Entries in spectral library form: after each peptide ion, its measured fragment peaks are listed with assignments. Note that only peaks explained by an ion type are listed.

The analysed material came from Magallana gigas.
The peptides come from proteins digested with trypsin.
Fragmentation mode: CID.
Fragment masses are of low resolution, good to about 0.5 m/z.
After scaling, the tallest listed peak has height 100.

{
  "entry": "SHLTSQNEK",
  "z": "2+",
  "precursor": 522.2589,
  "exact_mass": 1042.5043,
  "peaks": [[207.2,5,"b2-H2O"],[225.1,65,"b2"],[276.3,9,"y2"],[320.3,14,"b3-H2O"],[338.2,38,"b3"],[373.3,5,"y3-NH3"],[439.2,18,"b4"],[513.5,65,"prec-H2O^2+"],[605.4,28,"y5"],[706.4,90,"y6"],[707.5,25,"y6 isotope"],[801.4,11,"y7-H2O"],[802.3,4,"y7-H2O isotope"],[819.5,100,"y7"],[820.6,27,"y7 isotope"],[897.6,3,"b8"]]
}
Confidence: confident